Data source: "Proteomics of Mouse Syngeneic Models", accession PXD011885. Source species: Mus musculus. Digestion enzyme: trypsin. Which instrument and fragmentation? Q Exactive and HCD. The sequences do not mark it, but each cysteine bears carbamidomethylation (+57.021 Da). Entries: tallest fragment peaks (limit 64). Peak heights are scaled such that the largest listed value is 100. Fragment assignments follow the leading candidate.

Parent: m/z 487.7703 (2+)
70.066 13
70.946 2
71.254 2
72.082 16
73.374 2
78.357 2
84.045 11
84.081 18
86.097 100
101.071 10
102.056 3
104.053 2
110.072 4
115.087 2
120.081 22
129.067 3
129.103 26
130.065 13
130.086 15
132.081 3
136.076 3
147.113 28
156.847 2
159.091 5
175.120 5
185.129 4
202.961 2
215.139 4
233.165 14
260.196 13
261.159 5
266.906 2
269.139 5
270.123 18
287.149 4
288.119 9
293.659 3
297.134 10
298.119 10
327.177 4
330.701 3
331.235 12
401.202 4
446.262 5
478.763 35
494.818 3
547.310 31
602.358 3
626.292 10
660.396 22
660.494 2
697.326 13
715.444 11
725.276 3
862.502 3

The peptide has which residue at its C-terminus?
Lysine, written K.

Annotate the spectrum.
{"y1": 147.113, "y2": 260.196, "y3": 331.235, "y4": 446.262, "y5": 547.310, "y6": 660.396, "y6^2": 330.701, "y1-H2O": 129.103, "y1-NH3": 130.086, "b2-H2O": 297.134, "b2-NH3": 298.119, "b5-H2O": 626.292, "b6-H2O": 697.326, "a1": 101.071, "a2": 287.149, "precursor-H2O^2": 478.763, "AL internal": 185.129, "LT internal": 215.139, "TDA internal": 288.119, "LTDA internal": 401.202, "Q-NH3 immonium": 84.045, "K-NH3 immonium": 84.081, "L/I immonium": 86.097, "W immonium": 159.091}

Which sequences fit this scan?
QWLTDALK (prob. 0.99)

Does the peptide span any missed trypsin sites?
None present.

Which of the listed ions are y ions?
y1, y2, y3, y4, y5 and y6.

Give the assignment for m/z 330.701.
The ion y6^2 gives the peak at m/z 330.701; it corresponds to the last 6 residues (LTDALK), charge 2+.